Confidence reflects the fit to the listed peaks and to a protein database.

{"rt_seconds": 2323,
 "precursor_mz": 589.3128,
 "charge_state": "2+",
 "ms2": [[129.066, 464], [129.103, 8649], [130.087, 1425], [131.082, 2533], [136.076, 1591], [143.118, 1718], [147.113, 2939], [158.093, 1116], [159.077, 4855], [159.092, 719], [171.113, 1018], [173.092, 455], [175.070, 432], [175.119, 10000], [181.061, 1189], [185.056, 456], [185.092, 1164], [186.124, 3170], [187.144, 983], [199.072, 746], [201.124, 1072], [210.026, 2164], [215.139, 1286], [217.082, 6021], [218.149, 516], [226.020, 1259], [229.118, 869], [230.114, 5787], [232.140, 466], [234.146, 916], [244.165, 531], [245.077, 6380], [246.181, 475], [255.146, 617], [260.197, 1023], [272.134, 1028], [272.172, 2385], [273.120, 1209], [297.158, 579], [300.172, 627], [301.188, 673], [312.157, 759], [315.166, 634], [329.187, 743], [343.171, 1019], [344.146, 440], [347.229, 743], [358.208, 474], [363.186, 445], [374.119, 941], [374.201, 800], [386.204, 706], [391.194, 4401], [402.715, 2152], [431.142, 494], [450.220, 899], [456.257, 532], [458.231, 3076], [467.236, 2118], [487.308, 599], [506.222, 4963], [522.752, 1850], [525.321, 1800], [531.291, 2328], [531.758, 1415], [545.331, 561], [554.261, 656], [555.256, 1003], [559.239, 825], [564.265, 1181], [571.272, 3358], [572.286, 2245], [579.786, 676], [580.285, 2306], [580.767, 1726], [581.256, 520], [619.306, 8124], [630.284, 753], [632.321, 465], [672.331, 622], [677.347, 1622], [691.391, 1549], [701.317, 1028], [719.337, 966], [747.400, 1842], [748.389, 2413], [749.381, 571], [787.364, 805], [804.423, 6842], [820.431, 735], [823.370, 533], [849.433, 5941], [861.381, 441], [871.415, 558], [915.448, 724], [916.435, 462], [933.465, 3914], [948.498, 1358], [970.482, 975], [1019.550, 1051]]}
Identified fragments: 147.113 -> y1; 234.146 -> y2; 363.186 -> y3; 450.220 -> y4; 564.265 -> y5; 677.347 -> y6; 748.389 -> y7; 849.433 -> y8; 948.498 -> y9; 1019.550 -> y10; 159.077 -> b2; 230.114 -> b3; 329.187 -> b4; 129.103 -> y1-H2O; 130.087 -> y1-NH3; 131.082 -> a2; 301.188 -> a4
Proposed peptide: SAAVTALNSESK - 90%
Chemical formula: C48H84N14O20 | Calculated monoisotopic mass: 1176.5986 Da | Source protein: Citrate synthase (101737646, A0A8R1WJA5) | Protein positions: 171-182 | Species: Bombyx mori | Neutral mass: 1176.611 Da | Residues whose order the peaks leave open: S1-A2

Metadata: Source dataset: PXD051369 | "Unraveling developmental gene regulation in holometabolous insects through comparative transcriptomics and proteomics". The specimen is from Bombyx mori. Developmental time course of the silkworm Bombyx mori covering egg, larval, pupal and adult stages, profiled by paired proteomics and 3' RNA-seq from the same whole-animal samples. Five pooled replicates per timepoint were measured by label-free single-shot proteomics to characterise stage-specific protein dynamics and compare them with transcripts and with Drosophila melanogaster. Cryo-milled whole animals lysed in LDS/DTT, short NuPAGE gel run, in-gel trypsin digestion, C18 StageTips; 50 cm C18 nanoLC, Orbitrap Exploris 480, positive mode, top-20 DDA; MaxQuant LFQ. The sample: material: whole animal; time: pupa, day 3 post-pupation; stage: pupa. Digest: trypsin. The mass spectrometer used was Orbitrap Exploris 480, with HCD as the fragmentation method.